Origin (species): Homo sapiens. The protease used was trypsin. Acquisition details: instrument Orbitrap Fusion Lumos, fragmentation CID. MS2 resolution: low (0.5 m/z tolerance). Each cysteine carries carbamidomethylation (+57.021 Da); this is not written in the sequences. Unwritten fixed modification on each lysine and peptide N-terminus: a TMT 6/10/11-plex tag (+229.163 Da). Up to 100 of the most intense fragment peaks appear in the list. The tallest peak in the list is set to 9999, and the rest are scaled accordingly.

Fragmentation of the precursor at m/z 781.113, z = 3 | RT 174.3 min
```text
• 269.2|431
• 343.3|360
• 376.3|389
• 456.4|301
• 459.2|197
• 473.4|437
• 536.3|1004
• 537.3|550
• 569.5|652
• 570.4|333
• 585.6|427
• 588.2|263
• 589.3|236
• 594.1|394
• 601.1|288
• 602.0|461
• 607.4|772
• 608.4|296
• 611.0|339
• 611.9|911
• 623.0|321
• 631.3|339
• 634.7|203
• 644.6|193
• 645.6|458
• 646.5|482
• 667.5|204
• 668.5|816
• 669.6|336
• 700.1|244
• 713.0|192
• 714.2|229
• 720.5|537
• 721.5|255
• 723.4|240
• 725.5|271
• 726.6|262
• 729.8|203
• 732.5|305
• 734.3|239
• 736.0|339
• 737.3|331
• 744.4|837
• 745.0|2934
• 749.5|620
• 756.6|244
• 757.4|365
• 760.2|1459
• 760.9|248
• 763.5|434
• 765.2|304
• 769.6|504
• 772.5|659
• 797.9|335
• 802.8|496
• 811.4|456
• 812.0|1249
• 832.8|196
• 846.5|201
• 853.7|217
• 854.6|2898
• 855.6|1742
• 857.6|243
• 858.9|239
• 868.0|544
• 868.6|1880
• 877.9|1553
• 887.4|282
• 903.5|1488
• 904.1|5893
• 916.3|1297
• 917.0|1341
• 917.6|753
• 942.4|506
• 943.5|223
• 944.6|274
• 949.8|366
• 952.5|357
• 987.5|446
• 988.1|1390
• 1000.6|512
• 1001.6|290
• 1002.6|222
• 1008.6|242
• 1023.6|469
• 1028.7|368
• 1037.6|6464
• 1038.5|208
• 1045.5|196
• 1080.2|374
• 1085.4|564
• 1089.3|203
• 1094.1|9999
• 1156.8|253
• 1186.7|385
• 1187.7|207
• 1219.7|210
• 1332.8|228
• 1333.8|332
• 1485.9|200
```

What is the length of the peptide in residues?
21 amino acid residues.

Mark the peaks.
269.2 [y2 +IH], 536.3 [y5 +PAV], 607.4 [y6 +A], 720.5 [y7 +L], 857.6 [y8 +H], 944.6 [y9 +S], 1186.7 [y12 +GQG], 1333.8 [y13 +F], 744.4 [y15 2+ +PG], 343.3 [b1 +I], 456.4 [b2 +L], 569.5 [b3 +I], 668.5 [b4 +V], 725.5 [b5 +G], 854.6 [b6 +E], 1008.6 [b8 +PG], 903.5 [b16 2+], 1037.6 [b19 2+ +PAV], 608.4 [y6 isotope], 669.6 [b4 isotope], 721.5 [y7 isotope], 855.6 [b6 isotope], 1187.7 [y12 isotope]

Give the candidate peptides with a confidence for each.
ILIVGEPGFGQGSHLAPAVIH, probability 99%

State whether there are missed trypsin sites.
Count: 0.